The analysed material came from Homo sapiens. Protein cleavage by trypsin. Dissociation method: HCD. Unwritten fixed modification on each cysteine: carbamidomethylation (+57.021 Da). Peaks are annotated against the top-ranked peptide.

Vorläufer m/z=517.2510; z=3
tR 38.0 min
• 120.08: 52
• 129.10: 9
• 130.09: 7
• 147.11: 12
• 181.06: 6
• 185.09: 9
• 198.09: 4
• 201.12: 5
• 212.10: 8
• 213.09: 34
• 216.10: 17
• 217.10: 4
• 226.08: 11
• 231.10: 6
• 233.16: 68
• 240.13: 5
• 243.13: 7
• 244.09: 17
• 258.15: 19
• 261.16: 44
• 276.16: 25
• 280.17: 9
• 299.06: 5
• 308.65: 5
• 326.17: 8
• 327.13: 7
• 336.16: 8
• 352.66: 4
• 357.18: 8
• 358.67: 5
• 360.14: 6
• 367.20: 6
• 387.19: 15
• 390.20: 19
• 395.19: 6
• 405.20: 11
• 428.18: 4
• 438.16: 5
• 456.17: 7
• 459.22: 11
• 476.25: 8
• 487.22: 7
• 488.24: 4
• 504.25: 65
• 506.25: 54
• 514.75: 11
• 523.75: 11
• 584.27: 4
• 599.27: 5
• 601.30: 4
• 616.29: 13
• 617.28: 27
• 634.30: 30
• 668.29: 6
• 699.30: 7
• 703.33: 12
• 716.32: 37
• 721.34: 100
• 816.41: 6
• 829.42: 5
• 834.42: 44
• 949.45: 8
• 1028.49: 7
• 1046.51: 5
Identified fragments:
  147.11 y1 +K
  276.16 y2 +E
  405.20 y3 +E
  506.25 y4 +T
  634.30 y5 +Q
  721.34 y6 +S
  834.42 y7 +L
  949.45 y8 +D
  1046.51 y9 +P
  523.75 y9 2+
  261.16 b2 +FL
  390.20 b3 +E
  504.25 b4 +N
  601.30 b5 +P
  716.32 b6 +D
  829.42 b7 +L
  129.10 y1-H2O
  130.09 y1-NH3
  258.15 y2-H2O
  387.19 y3-H2O
  488.24 y4-H2O
  616.29 y5-H2O
  617.28 y5-NH3
  308.65 y5-H2O 2+
  703.33 y6-H2O
  352.66 y6-NH3 2+
  816.41 y7-H2O
  1028.49 y9-H2O
  514.75 y9-H2O 2+
  487.22 b4-NH3
  584.27 b5-NH3
  699.30 b6-NH3
  233.16 a2
  476.25 a4
  185.09 internal PD-CO
  198.09 internal SQ-H2O
  201.12 internal LS
  212.10 internal NP
  213.09 internal PD
  216.10 internal SQ
  226.08 internal EN-H2O
  231.10 internal TE
  243.13 internal LE
  244.09 internal EN
  326.17 internal PDL
  327.13 internal NPD
  357.18 internal LEN
  360.14 internal TEE
  456.17 internal ENPD
  120.08 imm F
Top candidate: FLENPDLSQTEEK
ID confidence: near certain, 99%
Alternative assignments: -
Modifications: none | Elemental formula: C67H104N16O26 | Calculated monoisotopic mass: 1548.7308 Da | Precursor mass error: +0.3 ppm | Explained intensity: 91% | Backbone bonds with an ion: 11 of 12 | Observed mass: 1548.731 Da | Order taken from the database: F1-L2